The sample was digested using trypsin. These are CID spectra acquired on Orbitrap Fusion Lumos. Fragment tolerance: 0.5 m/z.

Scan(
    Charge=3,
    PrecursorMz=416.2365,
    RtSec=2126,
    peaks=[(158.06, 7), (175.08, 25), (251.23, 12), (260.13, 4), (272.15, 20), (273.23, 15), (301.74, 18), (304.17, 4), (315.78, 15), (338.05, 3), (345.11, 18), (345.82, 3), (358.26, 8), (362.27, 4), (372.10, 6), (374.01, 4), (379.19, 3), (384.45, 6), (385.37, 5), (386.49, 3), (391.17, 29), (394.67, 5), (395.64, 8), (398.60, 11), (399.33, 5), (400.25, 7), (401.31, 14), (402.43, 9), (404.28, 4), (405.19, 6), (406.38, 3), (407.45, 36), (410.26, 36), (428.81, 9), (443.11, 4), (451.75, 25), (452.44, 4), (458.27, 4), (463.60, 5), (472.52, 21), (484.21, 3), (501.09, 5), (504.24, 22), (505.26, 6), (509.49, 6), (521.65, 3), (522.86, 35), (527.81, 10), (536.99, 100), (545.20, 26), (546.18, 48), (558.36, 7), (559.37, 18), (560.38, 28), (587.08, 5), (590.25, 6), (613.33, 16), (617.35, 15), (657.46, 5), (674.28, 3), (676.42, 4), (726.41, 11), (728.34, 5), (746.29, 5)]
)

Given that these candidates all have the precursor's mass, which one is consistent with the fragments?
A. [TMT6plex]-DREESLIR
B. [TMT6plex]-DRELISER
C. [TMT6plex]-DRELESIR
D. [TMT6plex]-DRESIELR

B; [TMT6plex]-DRELISER.

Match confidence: secure, 99%
Fragment matches: y1-NH3 = 158.06, y1 = 175.08, b2 2+ = 251.23, y7 3+ = 301.74, y2 = 304.17, b3 2+ = 315.78, b1 = 345.11, y3 = 391.17, prec-H2O 3+ = 410.26, b5 2+ = 428.81, y7 2+ = 451.75, b6 2+ = 472.52, b2-NH3 = 484.21, y4 = 504.24, y4 isotope = 505.26, b7-H2O 2+ = 527.81, b7 2+ = 536.99, b3-NH3 = 613.33, y5 = 617.35, b4-NH3 = 726.41, y6 = 746.29